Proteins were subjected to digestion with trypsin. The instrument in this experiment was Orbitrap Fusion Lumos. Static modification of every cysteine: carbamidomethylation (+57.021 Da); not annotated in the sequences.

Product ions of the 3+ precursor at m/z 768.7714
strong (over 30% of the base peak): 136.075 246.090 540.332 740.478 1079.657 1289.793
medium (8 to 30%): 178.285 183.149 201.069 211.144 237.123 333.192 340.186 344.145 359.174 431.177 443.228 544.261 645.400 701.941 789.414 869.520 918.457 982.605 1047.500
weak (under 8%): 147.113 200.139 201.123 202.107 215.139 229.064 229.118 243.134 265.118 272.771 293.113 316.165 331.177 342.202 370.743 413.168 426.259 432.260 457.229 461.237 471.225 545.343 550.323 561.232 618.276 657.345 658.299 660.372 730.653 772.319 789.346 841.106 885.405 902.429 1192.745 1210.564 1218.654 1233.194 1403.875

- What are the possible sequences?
    MNLSDVELIPLPLEPQVKIR [very strong]

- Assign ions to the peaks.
  183.149 → int IP-CO
200.139 → y3-NH3++
201.123 → int LS
211.144 → int IP
215.139 → int EL-CO
229.064 → b2-NH3
229.118 → int VE
243.134 → int EL
246.090 → b2
331.177 → a3
340.186 → int PLE
342.202 → int VEL
344.145 → int DVE
359.174 → b3
370.743 → y6++
426.259 → y7-H2O++
431.177 → int SDVE
457.229 → int DVEL
540.332 → y9++
550.323 → int PLPLE
561.232 → b5
645.400 → y11++
701.941 → y12++
740.478 → y6
772.319 → b7-NH3
789.346 → b7
869.520 → y7
885.405 → b8-NH3
902.429 → b8
982.605 → y8
1079.657 → y9
1192.745 → y10
1289.793 → y11